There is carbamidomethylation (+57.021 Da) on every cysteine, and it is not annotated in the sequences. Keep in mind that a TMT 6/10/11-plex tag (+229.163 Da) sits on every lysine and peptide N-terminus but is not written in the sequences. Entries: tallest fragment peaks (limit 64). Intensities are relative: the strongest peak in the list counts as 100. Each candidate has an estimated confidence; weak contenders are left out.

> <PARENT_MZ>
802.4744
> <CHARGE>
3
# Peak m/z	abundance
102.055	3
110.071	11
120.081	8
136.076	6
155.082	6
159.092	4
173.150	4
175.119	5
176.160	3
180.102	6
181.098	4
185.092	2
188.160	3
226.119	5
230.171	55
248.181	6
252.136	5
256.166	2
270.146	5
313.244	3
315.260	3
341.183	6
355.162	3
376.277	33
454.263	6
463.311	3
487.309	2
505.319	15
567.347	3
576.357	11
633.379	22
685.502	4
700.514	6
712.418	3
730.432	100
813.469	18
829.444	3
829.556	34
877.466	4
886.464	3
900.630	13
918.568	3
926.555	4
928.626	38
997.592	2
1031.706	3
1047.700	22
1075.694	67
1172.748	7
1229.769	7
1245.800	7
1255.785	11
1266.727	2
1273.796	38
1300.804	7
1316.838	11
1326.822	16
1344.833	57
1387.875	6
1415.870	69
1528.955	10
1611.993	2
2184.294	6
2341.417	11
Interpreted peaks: 102.055 is Imm-E, 120.081 is Imm-F, 155.082 is internal PG, 226.119 is internal PGA, 230.171 is cleaved tag, 252.136 is internal PTA-H2O, 256.166 is internal AAL, 270.146 is internal PTA, 315.260 is a1, 341.183 is internal PTAA, 355.162 is internal PGAE, 376.277 is y1, 487.309 is y2-H2O, 505.319 is y2, 576.357 is y3, 633.379 is y4, 700.514 is b2, 712.418 is y5-H2O, 730.432 is y5, 813.469 is y6-CH4SO, 829.556 is b3, 877.466 is y6, 900.630 is a4, 926.555 is y7-CH4SO, 928.626 is b4, 997.592 is y8-CH4SO, 1047.700 is a5, 1075.694 is b5, 1172.748 is b6, 1245.800 is a7, 1255.785 is b7-H2O, 1266.727 is y11-CH4SO, 1273.796 is b7, 1316.838 is a8, 1326.822 is b8-H2O, 1344.833 is b8, 1387.875 is a9, 1415.870 is b9, 1528.955 is b10, 1611.993 is b11-CH4SO
Peptide: LKEVFPTAALM(ox)PGAEK
Conf.: near certain
Modified residues: oxidation on M11; Molecular formula: C102[13C]12H188N21[15N]3O29S; Calculated monoisotopic mass: 2404.4008 Da; Matched intensity: 86%; Bond coverage: 14 of 15; From protein: Pseudouridine-5'-phosphatase (PUDP, Q08623); Precursor neutral mass: 2404.401 Da; Residues whose order the peaks leave open: L1-K2

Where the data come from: The sample was sourced from Homo sapiens. Experimental condition: strain: iPSC line with NKX2-1 GFP and SFTPC tdTomato reporters; material: iPSC-derived alveolar epithelial type 2 cells; genotype: doxycycline-inducible KRAS G12D in AAVS1; extract: whole proteome; tmt mix: doxycycline vs vehicle. The protease used was trypsin. Source instrument: Q Exactive HF-X. Fragments with a clear isotope pattern were recalculated as singly charged ions.